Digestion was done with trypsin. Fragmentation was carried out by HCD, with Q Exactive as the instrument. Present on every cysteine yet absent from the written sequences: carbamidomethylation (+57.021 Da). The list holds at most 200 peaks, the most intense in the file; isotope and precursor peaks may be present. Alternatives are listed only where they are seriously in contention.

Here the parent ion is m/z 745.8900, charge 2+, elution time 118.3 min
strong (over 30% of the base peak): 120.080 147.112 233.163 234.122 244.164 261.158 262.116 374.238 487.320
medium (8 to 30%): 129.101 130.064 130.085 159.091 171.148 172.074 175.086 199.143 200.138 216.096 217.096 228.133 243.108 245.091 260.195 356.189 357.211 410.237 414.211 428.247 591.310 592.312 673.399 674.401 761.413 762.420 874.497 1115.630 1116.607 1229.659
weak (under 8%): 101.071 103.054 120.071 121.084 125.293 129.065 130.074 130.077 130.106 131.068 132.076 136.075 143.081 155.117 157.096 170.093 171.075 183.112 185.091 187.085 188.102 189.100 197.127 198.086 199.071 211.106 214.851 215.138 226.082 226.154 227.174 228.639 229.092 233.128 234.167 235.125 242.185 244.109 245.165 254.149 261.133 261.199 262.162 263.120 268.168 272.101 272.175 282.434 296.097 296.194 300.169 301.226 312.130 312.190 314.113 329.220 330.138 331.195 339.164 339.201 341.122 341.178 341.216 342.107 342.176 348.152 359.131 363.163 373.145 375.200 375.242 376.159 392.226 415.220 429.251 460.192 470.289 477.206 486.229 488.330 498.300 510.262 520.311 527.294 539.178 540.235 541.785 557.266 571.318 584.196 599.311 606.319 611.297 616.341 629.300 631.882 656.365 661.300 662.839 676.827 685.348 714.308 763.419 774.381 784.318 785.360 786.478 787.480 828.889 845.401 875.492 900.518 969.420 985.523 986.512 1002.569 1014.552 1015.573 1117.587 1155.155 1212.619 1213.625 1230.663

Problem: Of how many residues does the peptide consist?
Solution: Length: 12 residues.

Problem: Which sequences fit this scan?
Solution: NFNTNNLWINLK
Est. probability: 99%
Other candidates: -

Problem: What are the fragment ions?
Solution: immonium F at 120.080 | a2 at 234.122 | y3 at 374.238 | b2 at 262.116 | y1 at 147.112 | y4 at 487.320 | y5 at 673.399 | y2 at 260.195 | internal NL at 228.133 | y1-H2O at 129.101 | b2-NH3 at 245.091 | y1-NH3 at 130.085 | internal NT at 216.096 | internal NLW at 414.211 | y3-NH3 at 357.211 | internal NL-CO at 200.138 | immonium W at 159.091 | y10 at 1229.659 | y5+i at 674.401 | y6 at 786.478 | immonium F+i at 121.084 | b3 at 376.159 | b3-NH3 at 359.131 | y7 at 900.518 | y10-NH3 at 1212.619 | y3+i at 375.242 | internal LW at 300.169 | y10+i at 1230.663 | internal NNL at 342.176 | a2+i at 235.125 | internal NLWI at 527.294 | internal NN at 229.092 | y10-H2O^2 at 606.319 | b2+i at 263.120 | internal INL at 341.216 | internal NTN-H2O at 312.130 | y2-H2O at 242.185 | y2+i at 261.199 | b4 at 477.206 | internal NTN at 330.138 | y6+i at 787.480 | y10-NH3+i at 1213.625 | internal FNT at 363.163 | y4-NH3 at 470.289 | internal NT-CO at 188.102 | y5-NH3 at 656.365 | internal LW-CO at 272.175 | internal NT-H2O at 198.086

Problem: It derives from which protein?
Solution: UTP--glucose-1-phosphate uridylyltransferase (DASC09_060970, A0AAV5QXC7, Saccharomycopsis crataegensis), residues 319 to 330.